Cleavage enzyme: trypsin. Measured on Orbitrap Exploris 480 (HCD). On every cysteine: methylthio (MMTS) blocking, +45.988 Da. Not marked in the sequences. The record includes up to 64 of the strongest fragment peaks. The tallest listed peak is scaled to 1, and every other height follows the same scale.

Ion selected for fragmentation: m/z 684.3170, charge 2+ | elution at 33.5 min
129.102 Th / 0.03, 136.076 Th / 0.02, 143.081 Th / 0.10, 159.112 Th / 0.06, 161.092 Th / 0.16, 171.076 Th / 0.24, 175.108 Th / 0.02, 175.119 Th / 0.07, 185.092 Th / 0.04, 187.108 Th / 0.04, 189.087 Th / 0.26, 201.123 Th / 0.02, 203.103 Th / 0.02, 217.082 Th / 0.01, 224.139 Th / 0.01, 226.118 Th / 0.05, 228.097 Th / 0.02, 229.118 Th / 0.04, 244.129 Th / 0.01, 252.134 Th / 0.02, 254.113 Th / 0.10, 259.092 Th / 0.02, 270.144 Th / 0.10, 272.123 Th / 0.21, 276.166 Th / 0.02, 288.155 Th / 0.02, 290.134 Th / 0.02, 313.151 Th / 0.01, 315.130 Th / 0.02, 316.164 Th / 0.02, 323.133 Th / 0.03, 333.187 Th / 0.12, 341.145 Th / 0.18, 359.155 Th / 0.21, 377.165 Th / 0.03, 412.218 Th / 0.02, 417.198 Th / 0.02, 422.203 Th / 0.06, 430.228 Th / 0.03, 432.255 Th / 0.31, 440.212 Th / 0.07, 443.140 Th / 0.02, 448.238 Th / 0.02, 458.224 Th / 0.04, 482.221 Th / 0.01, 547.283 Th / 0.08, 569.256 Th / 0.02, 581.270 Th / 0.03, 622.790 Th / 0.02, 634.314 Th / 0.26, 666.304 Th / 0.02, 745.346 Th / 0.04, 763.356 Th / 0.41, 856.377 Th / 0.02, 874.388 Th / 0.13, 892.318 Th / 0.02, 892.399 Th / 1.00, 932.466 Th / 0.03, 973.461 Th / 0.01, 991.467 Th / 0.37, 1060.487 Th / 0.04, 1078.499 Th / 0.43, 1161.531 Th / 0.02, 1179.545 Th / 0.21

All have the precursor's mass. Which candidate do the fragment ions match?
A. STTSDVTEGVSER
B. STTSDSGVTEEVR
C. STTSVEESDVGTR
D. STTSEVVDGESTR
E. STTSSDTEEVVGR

Candidate C.

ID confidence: very strong
Peak identities:
y8	892.40
y10	1078.50
y7	763.36
y9	991.47
y4	432.26
y6	634.31
b2	189.09
b2-H2O	171.08
b3-H2O	272.12
b4-H2O	359.16
y11	1179.55
a2	161.09
y8-H2O	874.39
y3	333.19
internal TSV-H2O	270.14
y5	547.28
y1	175.12
internal SV-CO	159.11
y7-H2O	745.35
b5-H2O	458.22
internal VE	229.12
internal SV	187.11
y10-H2O	1060.49
internal TT-H2O	185.09
y11-H2O 2+	581.27
b4	377.17
y3-NH3	316.16
y2	276.17
y11-H2O	1161.53
internal TSVE	417.20
internal VE-CO	201.12
internal EE	259.09
internal TT	203.10
internal TT-CO	175.11
b3	290.13
internal TSV	288.16
y9-H2O	973.46
internal ES	217.08